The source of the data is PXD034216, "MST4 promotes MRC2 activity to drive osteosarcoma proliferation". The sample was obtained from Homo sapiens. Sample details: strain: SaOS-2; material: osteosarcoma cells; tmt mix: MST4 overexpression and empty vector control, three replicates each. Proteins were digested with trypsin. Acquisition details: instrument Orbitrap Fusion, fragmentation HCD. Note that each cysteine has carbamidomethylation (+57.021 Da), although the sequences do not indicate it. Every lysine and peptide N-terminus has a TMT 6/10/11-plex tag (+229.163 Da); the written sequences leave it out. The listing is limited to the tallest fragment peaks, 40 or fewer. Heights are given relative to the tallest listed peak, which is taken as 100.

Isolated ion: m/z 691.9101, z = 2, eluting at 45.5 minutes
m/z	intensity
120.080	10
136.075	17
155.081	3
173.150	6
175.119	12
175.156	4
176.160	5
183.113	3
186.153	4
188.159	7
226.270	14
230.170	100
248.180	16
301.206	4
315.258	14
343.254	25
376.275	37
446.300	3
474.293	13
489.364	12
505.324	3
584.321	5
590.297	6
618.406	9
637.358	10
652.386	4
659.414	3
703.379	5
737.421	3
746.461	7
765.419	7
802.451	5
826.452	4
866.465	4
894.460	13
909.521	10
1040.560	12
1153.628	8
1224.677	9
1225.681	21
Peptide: LMYQELK (99%)
Modified residues: only the fixed ones; Chemical formula: C58[13C]8H109N11[15N]2O16S; Calculated mass: 1381.8045 Da; Backbone bonds with an ion: 6 of 6; Source protein: 5'-3' exonuclease PLD3 (PLD3, Q8IV08); Taxon: Homo sapiens; Neutral mass: 1381.806 Da; Residues whose order the peaks leave open: none
Explained peaks:
120.080	10	?
136.075	17	imm(Y)
155.081	3	?
173.150	6	?
175.119	12	?
175.156	4	?
176.160	5	?
183.113	3	?
186.153	4	?
188.159	7	?
226.270	14	?
230.170	100	whole tag
248.180	16	?
301.206	4	?
315.258	14	a1
343.254	25	b1
376.275	37	y1
446.300	3	a2
474.293	13	b2
489.364	12	y2
505.324	3	?
584.321	5	?
590.297	6	?
618.406	9	y3
637.358	10	b3
652.386	4	?
659.414	3	?
703.379	5	?
737.421	3	a4
746.461	7	y4
765.419	7	b4
802.451	5	?
826.452	4	?
866.465	4	a5
894.460	13	b5
909.521	10	y5
1040.560	12	y6
1153.628	8	?
1224.677	9	?
1225.681	21	?